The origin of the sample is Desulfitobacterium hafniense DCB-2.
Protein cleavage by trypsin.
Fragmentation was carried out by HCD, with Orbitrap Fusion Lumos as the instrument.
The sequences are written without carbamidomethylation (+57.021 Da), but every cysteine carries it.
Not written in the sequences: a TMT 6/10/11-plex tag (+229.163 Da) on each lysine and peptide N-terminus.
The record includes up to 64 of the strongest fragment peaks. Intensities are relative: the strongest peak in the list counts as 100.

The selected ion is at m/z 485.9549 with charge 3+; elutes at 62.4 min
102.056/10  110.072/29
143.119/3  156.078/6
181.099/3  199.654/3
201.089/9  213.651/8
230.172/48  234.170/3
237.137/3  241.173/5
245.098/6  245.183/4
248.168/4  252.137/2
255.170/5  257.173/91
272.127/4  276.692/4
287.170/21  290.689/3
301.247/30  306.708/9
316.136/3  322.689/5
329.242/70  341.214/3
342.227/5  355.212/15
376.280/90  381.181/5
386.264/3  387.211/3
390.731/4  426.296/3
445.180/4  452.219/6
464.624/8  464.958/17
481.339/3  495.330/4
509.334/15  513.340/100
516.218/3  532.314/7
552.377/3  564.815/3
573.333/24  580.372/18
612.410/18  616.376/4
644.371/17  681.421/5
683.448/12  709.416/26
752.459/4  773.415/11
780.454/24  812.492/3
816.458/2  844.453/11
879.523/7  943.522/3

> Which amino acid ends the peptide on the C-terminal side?
Lysine (K).

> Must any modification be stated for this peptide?
Yes, it carries oxidation on M3.

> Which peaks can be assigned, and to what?
y2 at 513.34, y2^2+ at 257.17, y1 at 376.28, b1 at 329.24, cleaved tag at 230.17, a1 at 301.25, Imm-H at 110.07, b5-CH4SO at 709.42, b6-CH4SO at 780.45, b3 at 573.33, b4-CH4SO at 580.37, y3 at 612.41, b4 at 644.37, b3-CH4SO at 509.33, y4 at 683.45, b6 at 844.45, b5 at 773.42, Imm-E at 102.06, y3^2+ at 306.71, internal AE at 201.09, parent-CH4SO^3+ at 464.62, b7-CH4SO at 879.52, internal PM[Oxidation] at 245.10, y4^2+ at 342.23, internal PM[Oxidation]AE at 445.18, a4 at 616.38, internal AEA at 272.13, y2-H2O at 495.33, internal PM[Oxidation]A at 316.14, internal PM[Oxidation]AEA at 516.22, internal VH at 237.14, b2 at 426.30, y5 at 812.49, b7 at 943.52, a6 at 816.46

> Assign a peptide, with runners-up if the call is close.
VPM[Oxidation]AEAVHK (very strong)

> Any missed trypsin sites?
It has none.

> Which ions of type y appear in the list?
y1, y2, y3, y4 and y5.

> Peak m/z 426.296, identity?
For m/z 426.296, the assignment is b2: the first 2 residues (VP), charge 1+.